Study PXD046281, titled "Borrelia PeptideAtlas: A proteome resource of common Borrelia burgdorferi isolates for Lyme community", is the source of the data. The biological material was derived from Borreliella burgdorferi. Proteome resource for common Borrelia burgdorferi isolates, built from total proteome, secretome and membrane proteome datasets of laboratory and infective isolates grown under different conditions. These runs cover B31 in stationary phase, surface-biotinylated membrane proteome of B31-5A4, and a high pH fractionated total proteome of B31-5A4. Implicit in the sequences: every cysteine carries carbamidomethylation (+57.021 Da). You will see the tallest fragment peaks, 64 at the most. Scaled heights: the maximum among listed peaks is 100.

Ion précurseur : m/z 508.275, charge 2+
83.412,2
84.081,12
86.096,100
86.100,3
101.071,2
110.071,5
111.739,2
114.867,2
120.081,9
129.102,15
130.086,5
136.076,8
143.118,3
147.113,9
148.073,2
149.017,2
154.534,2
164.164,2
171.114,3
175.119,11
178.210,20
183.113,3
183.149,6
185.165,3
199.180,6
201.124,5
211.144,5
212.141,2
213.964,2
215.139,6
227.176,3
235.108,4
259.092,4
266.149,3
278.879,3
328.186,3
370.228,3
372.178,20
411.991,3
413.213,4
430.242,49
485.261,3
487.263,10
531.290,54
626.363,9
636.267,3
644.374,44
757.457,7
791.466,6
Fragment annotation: Imm-L/I = 86.096 | y4 = 531.290 | y5 = 644.374 | b3 = 372.178 | y1 = 175.119 | y5-H2O = 626.363 | y6 = 757.457 | IL-CO internal = 199.180 | TI internal = 215.139 | b2 = 259.092 | y6-H2O²⁺ = 370.228 | y4²⁺ = 266.149 | b4 = 485.261 | IL internal = 227.176 | Imm-Q = 101.071
Interpretation: (+42.01)-N(+0.98)TILDLQR
Certainty: 98%
Mods: acetylation on the N-terminus and deamidation on N1
Formula: C43H74N12O16
Bonds covered: 4 of 7
Precursor neutral mass: 1014.535 Da
Residues whose order the peaks leave open: N1-T2, D5-Q7